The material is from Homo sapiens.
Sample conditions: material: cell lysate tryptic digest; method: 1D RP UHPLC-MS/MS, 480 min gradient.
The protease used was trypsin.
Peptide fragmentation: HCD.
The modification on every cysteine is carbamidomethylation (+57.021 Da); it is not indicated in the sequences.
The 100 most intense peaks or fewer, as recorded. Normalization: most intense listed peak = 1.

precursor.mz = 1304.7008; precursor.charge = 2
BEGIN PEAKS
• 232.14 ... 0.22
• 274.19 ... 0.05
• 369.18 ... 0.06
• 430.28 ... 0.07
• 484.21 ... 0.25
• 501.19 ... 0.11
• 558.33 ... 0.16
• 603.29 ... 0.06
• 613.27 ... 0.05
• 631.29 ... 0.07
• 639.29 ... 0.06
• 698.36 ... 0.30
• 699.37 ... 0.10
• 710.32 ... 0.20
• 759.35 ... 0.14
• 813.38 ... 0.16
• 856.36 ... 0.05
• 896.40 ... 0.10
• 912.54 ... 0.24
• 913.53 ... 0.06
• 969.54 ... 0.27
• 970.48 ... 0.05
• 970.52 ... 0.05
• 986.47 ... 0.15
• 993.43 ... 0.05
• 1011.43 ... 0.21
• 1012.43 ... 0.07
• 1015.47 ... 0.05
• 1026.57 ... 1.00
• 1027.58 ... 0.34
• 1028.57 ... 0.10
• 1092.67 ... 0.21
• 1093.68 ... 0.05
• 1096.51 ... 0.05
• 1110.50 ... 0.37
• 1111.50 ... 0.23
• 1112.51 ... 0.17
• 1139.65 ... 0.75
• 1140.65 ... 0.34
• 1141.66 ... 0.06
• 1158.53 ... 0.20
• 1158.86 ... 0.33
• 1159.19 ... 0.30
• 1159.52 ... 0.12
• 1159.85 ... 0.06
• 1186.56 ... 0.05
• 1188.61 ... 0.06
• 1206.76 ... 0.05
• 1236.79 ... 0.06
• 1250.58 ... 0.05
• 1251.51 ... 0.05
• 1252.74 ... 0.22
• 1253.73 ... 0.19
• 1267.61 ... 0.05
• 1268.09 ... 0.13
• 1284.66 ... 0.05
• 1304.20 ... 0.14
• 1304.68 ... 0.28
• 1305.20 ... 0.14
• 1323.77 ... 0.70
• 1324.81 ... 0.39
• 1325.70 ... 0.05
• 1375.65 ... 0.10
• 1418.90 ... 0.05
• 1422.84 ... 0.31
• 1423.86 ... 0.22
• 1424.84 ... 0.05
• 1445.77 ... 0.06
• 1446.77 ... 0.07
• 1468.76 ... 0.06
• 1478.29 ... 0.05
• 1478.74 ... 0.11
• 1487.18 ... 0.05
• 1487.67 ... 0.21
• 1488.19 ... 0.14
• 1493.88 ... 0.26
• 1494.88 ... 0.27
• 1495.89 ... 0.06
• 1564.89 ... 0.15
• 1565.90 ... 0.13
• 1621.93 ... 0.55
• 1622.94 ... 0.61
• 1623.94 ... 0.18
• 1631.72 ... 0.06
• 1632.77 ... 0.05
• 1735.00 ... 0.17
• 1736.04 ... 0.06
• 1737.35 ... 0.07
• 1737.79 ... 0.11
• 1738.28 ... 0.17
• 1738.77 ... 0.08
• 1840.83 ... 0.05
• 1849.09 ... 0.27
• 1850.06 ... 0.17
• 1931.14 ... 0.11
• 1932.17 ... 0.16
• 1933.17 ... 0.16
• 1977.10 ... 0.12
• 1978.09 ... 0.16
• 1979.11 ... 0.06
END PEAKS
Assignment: GMGSGQLQNLGAAVAILGGPGTVQGVVR at M+1 [high]
Modified residues: none
Formula: C111H191N35O35S
Monoisotopic mass: 2606.3963 Da
Matched intensity: 50%
Order taken from the database: G1-L7, G11-A12, P20-V23, G25-V26, V27-R28
Ion assignments: 274.19 y2; 430.28 y4; 558.33 y5; 603.29 a7; 613.27 b7-18; 631.29 b7; 759.35 b8; 856.36 b9-17; 912.54 y9; 969.54 y10; 986.47 b10; 1026.57 y11; 1027.58 y11 iso1; 1096.51 b12-18; 1139.65 y12; 1140.65 y12 iso1; 1141.66 y12 iso2; 1252.74 y13; 1267.61 b14-17; 1284.66 b14; 1304.20 p(2+); 1323.77 y14; 1422.84 y15; 1423.86 y15 iso1; 1468.76 b16; 1493.88 y16; 1494.88 y16 iso1; 1495.89 y16 iso2; 1621.93 y18; 1622.94 y18 iso1; 1623.94 y18 iso2; 1735.00 y19; 1849.09 y20; 1977.10 y21; 1978.09 y21 iso1; 1979.11 y21 iso2